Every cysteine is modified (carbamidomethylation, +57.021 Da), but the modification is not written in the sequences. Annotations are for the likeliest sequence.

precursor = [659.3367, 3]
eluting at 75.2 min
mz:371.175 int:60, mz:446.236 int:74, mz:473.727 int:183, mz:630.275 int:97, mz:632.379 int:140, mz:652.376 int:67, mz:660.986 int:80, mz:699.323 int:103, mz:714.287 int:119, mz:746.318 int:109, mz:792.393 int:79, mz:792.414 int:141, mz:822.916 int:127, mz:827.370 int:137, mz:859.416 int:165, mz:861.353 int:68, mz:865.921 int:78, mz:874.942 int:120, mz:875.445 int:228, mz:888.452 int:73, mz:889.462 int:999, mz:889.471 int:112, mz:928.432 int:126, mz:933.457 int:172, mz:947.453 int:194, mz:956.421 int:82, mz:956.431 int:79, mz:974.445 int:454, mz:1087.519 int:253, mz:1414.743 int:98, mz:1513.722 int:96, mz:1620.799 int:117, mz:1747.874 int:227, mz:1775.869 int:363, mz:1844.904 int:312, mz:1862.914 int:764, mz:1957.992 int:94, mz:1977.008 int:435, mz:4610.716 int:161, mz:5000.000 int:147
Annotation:
m/z 371.18: internal LPC
m/z 630.28: internal PCLMQ
m/z 632.38: y5
m/z 699.32: b6
m/z 792.41: y6
m/z 827.37: b7
m/z 865.92: y14-NH3^2
m/z 889.46: y7
m/z 956.43: b8-H2O
m/z 974.45: b8
m/z 1087.52: b9
m/z 1414.74: y11
m/z 1747.87: y14
m/z 1844.90: y15-H2O
m/z 1862.91: y15
Suggested sequence: LDTMTHQFLPCLMQLK (confidence 99%)
Modified residues: only the fixed ones; Molecular formula: C87H142N22O24S3; Precursor error: +7.7 ppm; Bonds covered: 9 of 15; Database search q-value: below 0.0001; Measured neutral mass: 1974.988 Da

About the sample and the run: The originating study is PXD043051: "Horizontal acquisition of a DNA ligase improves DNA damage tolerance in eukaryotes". Sampled organism(s): Adineta vaga. Recorded for this sample: material: whole animal soluble protein extract. Cleavage enzyme: trypsin. Instrument for these spectra: timsTOF Pro.